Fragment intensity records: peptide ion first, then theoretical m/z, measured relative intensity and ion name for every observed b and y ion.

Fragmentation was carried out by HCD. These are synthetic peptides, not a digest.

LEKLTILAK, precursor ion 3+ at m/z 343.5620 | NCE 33
218.15  100 <y2>
147.11  99 <y1>
331.23  68 <y3>
545.37  22 <y5>
371.23  19 <b3>
658.45  18 <y6>
585.36  16 <b5>
484.31  14 <b4>
444.32  12 <y4>
243.13  8 <b2>
393.78  4 <y7++>
698.44  3 <b6>
186.12  2 <b3++>

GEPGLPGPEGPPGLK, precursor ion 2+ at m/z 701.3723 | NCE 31
948.51  100 <y10>
474.76  49 <y10++>
454.23  22 <b5>
608.34  22 <y13++>
568.35  15 <y6>
426.23  12 <y9++>
511.32  11 <y5>
851.46  11 <y9>
794.44  10 <y8>
341.15  9 <b4>
397.72  8 <y8++>
531.30  5 <y11++>
187.07  4 <b2>
284.12  3 <b3>
1118.62  3 <y12>
1215.67  3 <y13>
147.11  2 <y1>
414.27  2 <y4>
697.39  1 <y7>
1061.60  1 <y11>

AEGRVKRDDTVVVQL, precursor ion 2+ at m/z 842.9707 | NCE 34
514.27  100 <b9++>
742.93  82 <y13++>
663.86  77 <b12++>
713.39  54 <b13++>
777.42  54 <b14++>
614.33  41 <b11++>
456.75  29 <b8++>
260.16  17 <y2>
564.79  14 <b10++>
1027.53  11 <b9>
359.23  10 <y3>
912.50  10 <b8>
1271.73  10 <y11>
201.09  9 <b2>
1326.71  5 <b12>
513.28  4 <b5>
132.10  3 <y1>

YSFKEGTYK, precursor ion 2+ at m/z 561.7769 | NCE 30
480.25  100 <y8++>
872.45  91 <y7>
959.48  74 <y8>
725.38  66 <y6>
436.73  57 <y7++>
597.29  54 <y5>
147.11  38 <y1>
251.10  36 <b2>
468.25  27 <y4>
310.18  18 <y2>
813.38  13 <b7>
976.44  11 <b8>
363.20  9 <y6++>
655.31  7 <b5>
411.22  6 <y3>
526.27  4 <b4>
712.33  2 <b6>

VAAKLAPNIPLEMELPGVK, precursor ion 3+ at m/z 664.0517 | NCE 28
556.80  100 <y10++>
765.46  74 <b8>
1112.60  72 <y10>
878.55  68 <b9>
902.47  43 <y8>
400.26  34 <y4>
773.42  26 <y7>
1015.55  23 <y9>
554.37  20 <b6>
383.23  15 <b8++>
513.34  11 <y5>
642.38  10 <y6>
439.78  7 <b9++>
171.11  6 <b2>
483.33  5 <b5>
613.35  5 <y11++>
147.11  4 <y1>
326.21  4 <b7++>
488.30  4 <b10++>
370.24  2 <b4>
609.37  1 <b12++>

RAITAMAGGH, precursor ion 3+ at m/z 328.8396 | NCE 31
156.08  100 <y1>
341.16  38 <y4>
513.31  30 <b5>
270.12  28 <y3>
213.10  22 <y2>
442.28  21 <b4>
341.23  14 <b3>
228.15  13 <b2>
472.20  9 <y5>
644.35  5 <b6>
236.60  2 <y5++>
543.23  2 <y6>

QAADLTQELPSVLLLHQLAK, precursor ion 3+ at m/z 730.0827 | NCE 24
845.50  100 <y15++>
609.88  50 <y11++>
794.97  47 <y14++>
995.07  44 <y18++>
1218.76  41 <y11>
730.95  29 <y13++>
200.10  24 <b2>
959.55  24 <y17++>
666.42  21 <y12++>
902.04  21 <y16++>
596.35  18 <y5>
271.14  12 <b3>
709.44  12 <y6>
822.52  12 <y7>
935.60  12 <y8>
857.40  9 <b8>
1030.59  9 <y19++>
147.11  6 <y1>
218.15  6 <y2>
386.17  6 <b4>
459.29  6 <y4>
499.25  6 <b5>
970.48  6 <b9>
331.23  3 <y3>
1331.84  3 <y12>

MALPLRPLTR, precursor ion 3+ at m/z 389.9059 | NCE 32
426.77  100 <y7++>
518.83  89 <y9++>
483.32  45 <y8++>
175.12  23 <y1>
486.30  23 <y4>
203.08  20 <b2>
321.71  3 <y5++>
378.25  3 <y6++>
852.54  3 <y7>
316.17  2 <b3>
389.25  2 <y3>
276.17  1 <y2>

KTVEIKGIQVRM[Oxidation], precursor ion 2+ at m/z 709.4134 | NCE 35
719.39  100 <y6>
847.48  66 <y7>
166.05  37 <y1>
458.26  32 <b4>
571.34  31 <b5>
960.57  29 <y8>
594.84  20 <y10++>
1089.61  20 <y9>
230.15  18 <b2>
549.28  17 <y4>
424.24  15 <y7++>
329.22  14 <b3>
626.89  12 <b11++>
699.44  12 <b6>
480.79  11 <y8++>
645.37  11 <y11++>
756.46  11 <b7>
662.37  9 <y5>
1188.68  9 <y10>
322.15  8 <y2>
545.31  8 <y9++>
421.22  6 <y3>
869.55  6 <b8>
1096.67  6 <b10>
997.60  5 <b9>
1289.72  5 <y11>

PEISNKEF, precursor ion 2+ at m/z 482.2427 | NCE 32
227.10  100 <b2>
166.09  27 <y1>
737.38  26 <y6>
399.70  23 <b7++>
624.30  23 <y5>
866.43  23 <y7>
340.19  17 <b3>
423.22  17 <y3>
537.27  10 <y4>
669.36  7 <b6>
427.22  6 <b4>
541.26  6 <b5>
798.40  4 <b7>